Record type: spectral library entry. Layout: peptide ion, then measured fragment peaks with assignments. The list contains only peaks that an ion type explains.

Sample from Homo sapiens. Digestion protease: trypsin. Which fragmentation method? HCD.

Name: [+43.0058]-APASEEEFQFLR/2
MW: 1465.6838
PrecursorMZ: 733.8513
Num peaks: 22
141.102 233 int. PA-CO
169.097 329 int. PA
175.119 83 y1
212.103 70 b2
238.118 48 int. PAS-H2O
256.129 43 int. PAS
283.140 36 b3
288.203 49 y2
385.171 41 int. PASE
435.270 146 y3
514.214 61 int. PASEE
563.330 56 y4
667.821 190 y11-H2O++
668.323 193 y11-H2O++ isotope
676.827 895 y11++
677.329 999 y11++ isotope
710.397 167 y5
839.439 235 y6
968.481 249 y7
1097.523 150 y8
1184.556 415 y9
1255.591 198 y10
Conf.: high